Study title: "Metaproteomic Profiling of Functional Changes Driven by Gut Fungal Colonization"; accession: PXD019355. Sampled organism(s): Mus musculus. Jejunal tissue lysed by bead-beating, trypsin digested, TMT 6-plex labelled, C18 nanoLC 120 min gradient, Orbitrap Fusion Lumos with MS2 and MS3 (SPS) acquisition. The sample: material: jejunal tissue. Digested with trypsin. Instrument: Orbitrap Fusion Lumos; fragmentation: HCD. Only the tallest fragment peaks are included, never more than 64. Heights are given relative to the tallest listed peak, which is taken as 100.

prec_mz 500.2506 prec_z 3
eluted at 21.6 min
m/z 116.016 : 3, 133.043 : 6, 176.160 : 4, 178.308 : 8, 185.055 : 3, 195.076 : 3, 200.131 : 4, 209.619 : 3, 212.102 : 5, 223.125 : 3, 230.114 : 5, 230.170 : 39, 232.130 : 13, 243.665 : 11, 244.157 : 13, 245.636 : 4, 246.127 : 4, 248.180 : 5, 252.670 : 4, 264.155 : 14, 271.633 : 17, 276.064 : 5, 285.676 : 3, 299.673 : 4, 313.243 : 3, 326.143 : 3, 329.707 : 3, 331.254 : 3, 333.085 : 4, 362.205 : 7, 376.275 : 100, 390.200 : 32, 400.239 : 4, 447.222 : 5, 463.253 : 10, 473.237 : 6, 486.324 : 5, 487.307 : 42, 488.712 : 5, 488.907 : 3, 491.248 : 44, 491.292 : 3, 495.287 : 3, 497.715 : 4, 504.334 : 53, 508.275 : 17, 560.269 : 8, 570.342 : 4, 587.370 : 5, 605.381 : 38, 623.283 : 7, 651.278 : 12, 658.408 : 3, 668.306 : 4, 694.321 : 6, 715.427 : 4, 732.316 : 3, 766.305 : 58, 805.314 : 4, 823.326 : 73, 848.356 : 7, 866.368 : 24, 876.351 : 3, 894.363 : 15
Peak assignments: y1 +K[TMT6plex] at 376.275, y2 +Q at 504.334, y2(2+) at 252.670, y3 +T at 605.381, b1 +[TMT6plex]-C[Carbamidomethyl] at 390.200, b2 +T at 491.248, b3 +C[Carbamidomethyl] at 651.278, b4 +D at 766.305, b5 +G at 823.326, b6 +A at 894.363, y2-H2O at 486.324, y2-NH3 at 487.307, y2-NH3(2+) at 244.157, y3-H2O at 587.370, y4-H2O at 658.408, y4-H2O(2+) at 329.707, y5-H2O at 715.427, b2-H2O at 473.237, b5-H2O at 805.314, b6-H2O at 876.351, a1 at 362.205, a2 at 463.253, a3 at 623.283, a6 at 866.368, internal TQ-H2O at 212.102, internal TQ at 230.114, internal C[Carbamidomethyl]D at 276.064, internal C[Carbamidomethyl]DG at 333.085, imm(C(cam)) at 133.043, cleaved tag at 230.170
Candidate: [TMT6plex]-C[Carbamidomethyl]TC[Carbamidomethyl]DGATQK[TMT6plex]
Estimated probability: 0.99
Modified residues: a TMT 6/10/11-plex tag on the N-terminus, carbamidomethylation on C1, carbamidomethylation on C3 and a TMT 6/10/11-plex tag on K9 | Formula: C54[13C]8H105N15[15N]2O21S2 | Mass error: -1.4 ppm | Share of listed intensity explained: 77% | Bond coverage: 8 of 8 | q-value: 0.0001